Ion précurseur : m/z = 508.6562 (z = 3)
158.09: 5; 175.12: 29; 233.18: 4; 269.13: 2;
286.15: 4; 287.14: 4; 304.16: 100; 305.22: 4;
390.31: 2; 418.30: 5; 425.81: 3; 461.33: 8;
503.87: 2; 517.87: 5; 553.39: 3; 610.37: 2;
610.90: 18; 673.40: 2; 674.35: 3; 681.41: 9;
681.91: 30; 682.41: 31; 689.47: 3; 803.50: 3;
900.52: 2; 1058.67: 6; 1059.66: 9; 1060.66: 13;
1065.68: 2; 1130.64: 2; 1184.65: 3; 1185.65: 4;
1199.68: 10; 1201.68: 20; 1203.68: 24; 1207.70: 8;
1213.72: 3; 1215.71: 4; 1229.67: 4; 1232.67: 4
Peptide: [TMTpro]-IK[TMTpro]ALADER, 99%
Modifications: a TMTpro tag on the N-terminus and a TMTpro tag on K2; Precursor mass error: +9.1 ppm; Matched intensity: 48%; Backbone bonds with an ion: 7 of 7; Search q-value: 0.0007
Identified fragments: 304.16 (y2), 175.12 (y1), 610.90 (b6(2+)), 461.33 (b3(2+)), 418.30 (b1), 158.09 (y1-17), 517.87 (b4(2+)), 286.15 (y2-18), 287.14 (y2-17), 305.22 (cleaved tag), 674.35 (y6), 553.39 (b5(2+)), 425.81 (b2(2+)), 390.31 (a1)

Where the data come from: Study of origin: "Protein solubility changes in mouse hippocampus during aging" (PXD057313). Species sampled: Mus musculus. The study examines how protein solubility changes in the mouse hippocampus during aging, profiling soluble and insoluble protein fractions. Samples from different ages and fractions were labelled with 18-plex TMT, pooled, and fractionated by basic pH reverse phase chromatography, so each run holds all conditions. Recorded for this sample: run type: fraction series; material: hippocampus; fraction: 8. The protease here was trypsin. The measurements used Orbitrap Exploris 480 as the mass spectrometer and HCD for fragmentation.